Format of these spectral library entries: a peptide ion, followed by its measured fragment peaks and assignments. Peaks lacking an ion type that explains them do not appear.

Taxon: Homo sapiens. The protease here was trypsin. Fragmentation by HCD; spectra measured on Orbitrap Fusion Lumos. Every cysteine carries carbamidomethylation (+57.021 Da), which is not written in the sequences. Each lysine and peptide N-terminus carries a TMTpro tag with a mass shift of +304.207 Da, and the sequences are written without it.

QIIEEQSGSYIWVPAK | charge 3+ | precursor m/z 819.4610
136.076 171 immonium Y
159.092 119 immonium W
240.098 24 EQ-H2O internal
241.082 13 EE-H2O internal
251.103 12 SY internal
258.109 25 EQ internal
259.093 28 EE internal
300.171 26 IW internal
305.214 22 intact tag
310.209 112 y3^2
359.743 14 y4^2
369.141 23 EEQ-H2O internal
372.177 15 IEE internal
387.152 26 EEQ internal
433.274 68 b1
451.321 175 y1
518.363 16 a2
522.358 84 y2
546.358 125 b2
601.400 16 y3-H2O
619.411 999 y3
659.442 253 b3
718.479 105 y4
788.484 172 b4
904.558 76 y5
917.527 143 b5
1027.574 12 b6-H2O
1045.585 101 b6
1132.617 37 b7
1189.637 25 b8
1258.661 132 b9-H2O
1276.671 58 b9
1411.736 18 a10
1421.724 56 b10-H2O
1439.734 61 b10
1552.821 46 b11
1553.820 70 b11 iso1
Confidence: confident, 99%

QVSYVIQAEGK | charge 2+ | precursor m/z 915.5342
305.214 253 intact tag
405.278 124 a1
433.273 890 b1
451.320 290 y1
508.342 670 y2
532.341 534 b2
619.373 593 b3
637.385 469 y3
708.422 626 y4
754.440 129 a4
782.438 860 b4
818.469 120 y5-H2O
819.460 202 y5-NH3
836.480 624 y5
853.507 152 a5
881.506 999 b5
907.026 352 precursor-NH3^2
949.565 705 y6
994.591 657 b6
1048.632 298 y7
1122.649 690 b7
1193.688 337 b8
1211.700 198 y8
1298.730 447 y9
1322.731 375 b9
1397.795 361 y10
Confidence: confident, 99%

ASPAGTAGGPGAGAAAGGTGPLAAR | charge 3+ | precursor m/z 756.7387
155.081 159 GP internal
175.119 84 y1
212.103 117 GGP internal
226.118 132 PAG internal
246.156 69 y2
269.124 88 GGPG internal
283.140 186 AGGP internal
317.193 54 y3
354.177 108 PGAGA internal
376.252 141 b1
425.214 57 PGAGAA internal
463.284 271 b2
527.330 105 y5
584.352 198 y6
631.374 268 b4
647.847 171 y16^2
685.399 96 y7
688.396 185 b5
742.420 216 y8
750.736 84 precursor-H2O^3
771.432 122 b6-H2O
789.443 257 b6
799.442 928 y9
842.469 97 b7-H2O
860.480 349 b7
870.479 705 y10
917.501 401 b8
941.516 619 y11
946.527 48 a9
956.512 48 b9-H2O
974.523 870 b9
1012.553 237 y12
1051.562 51 y13-H2O
1069.574 999 y13
1140.611 138 y14
1197.632 121 y15
1199.635 51 b12
1294.685 222 y16
1351.706 60 y17
1408.727 113 y18
Confidence: confident, 99%

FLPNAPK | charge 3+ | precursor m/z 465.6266
184.108 38 PN-CO internal
212.103 329 PN internal
274.690 411 y2^2
283.140 54 PNA internal
305.214 72 intact tag
424.288 83 a1
451.320 527 y1
452.283 650 b1
530.364 17 y2-H2O
537.372 85 a2
548.373 609 y2
565.367 999 b2
619.411 34 y3
748.468 38 a4
776.462 179 b4
819.504 21 a5
847.498 16 b5
Confidence: confident, 98%

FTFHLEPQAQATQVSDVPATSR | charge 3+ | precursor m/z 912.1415
110.071 449 immonium H
175.119 72 y1
198.124 70 PQ-CO internal
200.103 64 QA internal
226.118 330 PQ internal
297.155 271 PQA internal
419.233 824 b4^2
425.214 172 PQAQ internal
452.283 94 b1
475.775 281 b5^2
496.251 100 PQAQA internal
514.262 92 y5-NH3
531.288 684 y5
540.296 773 b6^2
553.331 183 b2
588.822 98 b7^2
630.357 805 y6
652.852 240 b8^2
672.405 95 a3
682.390 73 b3-H2O
688.371 220 b9^2
700.399 814 b3
745.384 119 y7
752.400 161 b10^2
752.901 204 b10^2 iso1
787.919 122 b11^2
788.420 162 b11^2 iso1
809.464 154 a4
819.909 65 y16-NH3^2
829.435 112 b12-H2O^2
832.416 540 y8
837.458 539 b4
922.546 65 a5
931.484 372 y9
950.543 335 b5
1042.518 97 y10-NH3
1051.590 98 a6
1059.543 275 y10
1079.585 999 b6
1160.590 564 y11
1231.628 423 y12
1341.680 60 y13-H2O
1342.663 97 y13-NH3
1343.664 101 y13-NH3 iso1
1359.687 291 y13
1430.723 311 y14
1431.727 321 y14 iso1
1558.782 57 y15
1638.818 71 y16-NH3
1655.834 475 y16
1656.837 561 y16 iso1
1784.873 92 y17
Confidence: confident, 99%

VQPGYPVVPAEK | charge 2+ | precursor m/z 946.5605
305.214 67 intact tag
318.144 64 PGY internal
376.288 108 a1
404.283 467 b1
451.321 286 y1
514.265 104 PGYPV internal
532.342 705 b2
580.367 54 y2
613.335 101 PGYPVV internal
686.418 136 b4
748.453 999 y4
821.485 146 a5
847.522 211 y5
849.479 370 b5
1043.643 416 y7
1045.599 154 b7
1144.669 215 b8
1360.779 253 y10
1441.811 90 b11
Confidence: confident, 99%